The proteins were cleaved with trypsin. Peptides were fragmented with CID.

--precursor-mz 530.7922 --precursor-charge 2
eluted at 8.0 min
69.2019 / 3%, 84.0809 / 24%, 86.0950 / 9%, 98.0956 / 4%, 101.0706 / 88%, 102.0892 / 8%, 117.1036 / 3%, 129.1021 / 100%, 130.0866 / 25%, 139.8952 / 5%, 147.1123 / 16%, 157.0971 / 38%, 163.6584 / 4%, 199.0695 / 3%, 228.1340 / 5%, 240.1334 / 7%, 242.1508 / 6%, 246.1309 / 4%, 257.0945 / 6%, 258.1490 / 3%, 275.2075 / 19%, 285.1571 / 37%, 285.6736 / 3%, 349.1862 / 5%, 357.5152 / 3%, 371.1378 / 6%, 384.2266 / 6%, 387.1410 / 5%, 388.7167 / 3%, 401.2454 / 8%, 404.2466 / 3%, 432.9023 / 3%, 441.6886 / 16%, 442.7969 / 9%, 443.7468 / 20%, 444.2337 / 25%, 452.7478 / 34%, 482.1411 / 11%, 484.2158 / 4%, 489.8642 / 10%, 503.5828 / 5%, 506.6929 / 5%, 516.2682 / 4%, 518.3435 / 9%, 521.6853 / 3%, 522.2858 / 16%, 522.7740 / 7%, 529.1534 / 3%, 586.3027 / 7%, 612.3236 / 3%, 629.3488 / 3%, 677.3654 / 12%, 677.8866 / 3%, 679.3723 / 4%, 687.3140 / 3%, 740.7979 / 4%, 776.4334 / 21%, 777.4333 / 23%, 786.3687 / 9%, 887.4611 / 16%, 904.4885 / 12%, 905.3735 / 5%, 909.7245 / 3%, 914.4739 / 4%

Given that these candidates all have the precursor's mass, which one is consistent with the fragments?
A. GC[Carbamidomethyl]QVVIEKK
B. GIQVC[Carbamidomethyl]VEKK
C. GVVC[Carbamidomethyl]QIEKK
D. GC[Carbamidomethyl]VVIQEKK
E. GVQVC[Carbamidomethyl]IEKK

E, peptide GVQVC[Carbamidomethyl]IEKK.

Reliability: confident, 98%
Peak assignments:
mz,ion
84.0809,K-17 immonium
86.0950,L/I immonium
101.0706,Q immonium
129.1021,a2
130.0866,y1-17
147.1123,y1
157.0971,b2
228.1340,int. VQ
275.2075,y2
285.1571,b3
384.2266,b4
388.7167,y6^2
404.2466,y3
443.7468,y7-18^2
444.2337,y7-17^2
452.7478,y7^2
522.2858,p-17^2
677.3654,y5
776.4334,y6
786.3687,b7
887.4611,y7-17
904.4885,y7
914.4739,b8